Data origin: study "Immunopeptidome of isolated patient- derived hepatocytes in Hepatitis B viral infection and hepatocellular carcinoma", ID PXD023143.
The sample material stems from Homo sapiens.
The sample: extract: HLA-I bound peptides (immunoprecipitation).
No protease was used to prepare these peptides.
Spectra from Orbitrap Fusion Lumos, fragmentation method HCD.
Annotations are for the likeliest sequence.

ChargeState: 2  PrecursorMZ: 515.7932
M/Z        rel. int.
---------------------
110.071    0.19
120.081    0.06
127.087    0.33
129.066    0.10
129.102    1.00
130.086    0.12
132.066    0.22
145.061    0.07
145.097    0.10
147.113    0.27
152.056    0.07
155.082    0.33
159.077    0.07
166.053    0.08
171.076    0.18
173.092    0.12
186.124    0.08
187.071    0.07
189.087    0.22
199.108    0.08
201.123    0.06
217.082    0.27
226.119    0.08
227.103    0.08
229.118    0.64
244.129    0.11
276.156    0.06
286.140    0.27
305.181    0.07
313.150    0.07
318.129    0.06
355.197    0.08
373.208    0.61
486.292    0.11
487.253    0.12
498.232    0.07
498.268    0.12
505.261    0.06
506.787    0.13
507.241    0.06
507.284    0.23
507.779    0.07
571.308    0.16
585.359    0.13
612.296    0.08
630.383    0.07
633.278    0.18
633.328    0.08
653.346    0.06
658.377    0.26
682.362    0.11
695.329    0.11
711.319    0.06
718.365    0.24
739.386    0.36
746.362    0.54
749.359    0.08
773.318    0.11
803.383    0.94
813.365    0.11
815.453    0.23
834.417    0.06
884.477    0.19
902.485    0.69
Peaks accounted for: y(1)-H2O 129.102 | y(1)-NH3 130.086 | y(1) 147.113 | b(2)-NH3 199.108 | y(2) 276.156 | int. STE 318.129 | y(3)-H2O 355.197 | y(3) 373.208 | y(4) 486.292 | parent-H2O++ 506.787 | parent-NH3++ 507.284 | y(5) 585.359 | a(6) 630.383 | b(6) 658.377 | y(7) 815.453 | b(8) 884.477 | y(8) 902.485
Suggested sequence: KSTEVLPEK, probability 0.99
Error: +1.2 ppm
Share of listed intensity explained: 36%
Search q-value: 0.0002
Protein match: Utrophin (UTRN, P46939)
Position in protein: 1257-1265
Protein's organism: Homo sapiens
Precursor neutral mass: 1029.572 Da
Stretches of unproven order: T3-E4